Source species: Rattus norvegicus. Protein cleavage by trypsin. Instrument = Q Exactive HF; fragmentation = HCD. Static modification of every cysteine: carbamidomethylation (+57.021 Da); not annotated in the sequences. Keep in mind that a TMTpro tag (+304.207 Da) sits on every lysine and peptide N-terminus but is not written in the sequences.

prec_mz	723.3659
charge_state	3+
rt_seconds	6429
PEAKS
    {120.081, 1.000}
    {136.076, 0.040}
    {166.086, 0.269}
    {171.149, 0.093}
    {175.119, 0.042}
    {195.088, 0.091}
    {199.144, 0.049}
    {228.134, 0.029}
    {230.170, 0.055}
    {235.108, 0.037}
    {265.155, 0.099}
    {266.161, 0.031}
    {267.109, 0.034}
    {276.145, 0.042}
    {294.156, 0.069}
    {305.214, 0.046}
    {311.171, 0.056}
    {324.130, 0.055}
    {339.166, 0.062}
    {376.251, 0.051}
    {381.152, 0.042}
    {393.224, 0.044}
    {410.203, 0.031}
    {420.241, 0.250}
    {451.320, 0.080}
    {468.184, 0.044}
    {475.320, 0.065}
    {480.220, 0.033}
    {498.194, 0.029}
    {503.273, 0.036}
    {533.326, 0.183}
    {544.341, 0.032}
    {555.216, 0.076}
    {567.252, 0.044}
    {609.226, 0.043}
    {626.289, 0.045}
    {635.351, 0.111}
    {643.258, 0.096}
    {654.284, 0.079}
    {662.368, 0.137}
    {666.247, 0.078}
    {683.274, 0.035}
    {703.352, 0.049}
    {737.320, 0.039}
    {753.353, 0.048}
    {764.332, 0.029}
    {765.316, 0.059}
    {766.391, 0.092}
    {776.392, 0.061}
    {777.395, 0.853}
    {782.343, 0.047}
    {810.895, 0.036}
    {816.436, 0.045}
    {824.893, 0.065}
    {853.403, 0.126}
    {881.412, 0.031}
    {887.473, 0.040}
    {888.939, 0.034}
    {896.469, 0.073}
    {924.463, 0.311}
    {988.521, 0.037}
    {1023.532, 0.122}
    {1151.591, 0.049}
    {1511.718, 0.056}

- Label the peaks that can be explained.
  166.086 -> y1; 265.155 -> y2; 420.241 -> b1; 533.326 -> b2; 662.368 -> b3; 777.395 -> b4; 924.463 -> b5; 1023.532 -> b6; 1151.591 -> b7; 1511.718 -> b11; 824.893 -> b12^2; 853.403 -> b13^2; 896.469 -> a5; 171.149 -> VV-28 internal; 195.088 -> HG internal; 199.144 -> VV internal; 228.134 -> VQ internal; 267.109 -> EH internal; 294.156 -> HGV internal; 324.130 -> GEH internal; 381.152 -> GEHG internal; 393.224 -> HGVV internal; 120.081 -> immonium F; 305.214 -> intact tag

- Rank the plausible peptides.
  1. DIEDFVQSSGEHGVVVF (99%)

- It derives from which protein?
  UDP-glucuronosyltransferase 2B15 (Ugt2b15, P36511), residues 292 to 308 (other genes whose proteins hold it: 3).